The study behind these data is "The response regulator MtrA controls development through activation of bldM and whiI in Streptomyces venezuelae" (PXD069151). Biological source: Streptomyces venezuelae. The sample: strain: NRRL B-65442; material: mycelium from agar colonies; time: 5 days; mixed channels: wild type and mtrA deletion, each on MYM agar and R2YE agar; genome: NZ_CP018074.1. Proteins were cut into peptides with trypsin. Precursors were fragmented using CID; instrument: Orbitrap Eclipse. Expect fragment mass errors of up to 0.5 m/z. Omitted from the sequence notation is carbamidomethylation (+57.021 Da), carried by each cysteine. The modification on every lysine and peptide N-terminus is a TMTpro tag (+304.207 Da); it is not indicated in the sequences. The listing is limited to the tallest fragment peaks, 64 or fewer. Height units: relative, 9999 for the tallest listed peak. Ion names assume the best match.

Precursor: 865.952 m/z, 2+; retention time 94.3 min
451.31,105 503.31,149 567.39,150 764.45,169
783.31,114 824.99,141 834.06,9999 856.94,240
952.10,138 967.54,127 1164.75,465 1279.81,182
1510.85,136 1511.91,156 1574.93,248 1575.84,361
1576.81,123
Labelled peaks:
1164.75	y10
567.39	b2
967.54	b6
856.94	parent-H2O^2
Plausible peptides:
1. M[+15.9949]DLSAELSEFLR (90%)
Molecular formula: C69[13C]7H124N16[15N]2O25S
Bonds covered: 2 of 11
Observed mass: 1729.889 Da
Order taken from the database: M1-D2, L3-E6, L7-R12